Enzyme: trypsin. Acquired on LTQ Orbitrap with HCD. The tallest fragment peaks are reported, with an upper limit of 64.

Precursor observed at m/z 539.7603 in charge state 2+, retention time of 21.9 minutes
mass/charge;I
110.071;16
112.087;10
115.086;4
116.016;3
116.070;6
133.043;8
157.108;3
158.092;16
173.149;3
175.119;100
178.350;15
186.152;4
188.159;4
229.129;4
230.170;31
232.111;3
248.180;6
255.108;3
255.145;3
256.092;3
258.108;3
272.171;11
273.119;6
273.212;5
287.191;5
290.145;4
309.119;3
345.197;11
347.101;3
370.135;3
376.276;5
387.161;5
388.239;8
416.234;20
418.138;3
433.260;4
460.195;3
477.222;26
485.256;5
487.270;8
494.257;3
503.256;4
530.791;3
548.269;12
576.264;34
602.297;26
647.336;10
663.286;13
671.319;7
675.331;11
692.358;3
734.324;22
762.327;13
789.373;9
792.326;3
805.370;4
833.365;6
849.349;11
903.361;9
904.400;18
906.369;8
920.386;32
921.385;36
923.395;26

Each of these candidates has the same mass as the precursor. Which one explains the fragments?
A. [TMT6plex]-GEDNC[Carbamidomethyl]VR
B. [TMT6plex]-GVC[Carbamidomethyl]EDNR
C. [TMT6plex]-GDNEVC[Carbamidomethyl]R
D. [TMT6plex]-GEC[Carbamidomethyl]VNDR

Answer: D
Count of matched b and y ions: 7 for A, 5 for B, 4 for C and 11 for D.

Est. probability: 99%
Assigned peaks: y1 at 175.119 | y2 at 290.145 | y4 at 503.256 | y5 at 663.286 | y6 at 792.326 | b1 at 287.191 | b2 at 416.234 | b3 at 576.264 | b4 at 675.331 | b5 at 789.373 | b6 at 904.400 | y1-H2O at 157.108 | y1-NH3 at 158.092 | y2-NH3 at 273.119 | y3-NH3 at 387.161 | a2 at 388.239 | a3 at 548.269 | a4 at 647.336 | imm. R-NH3 at 112.087 | imm. C(cam) at 133.043 | intact tag at 230.170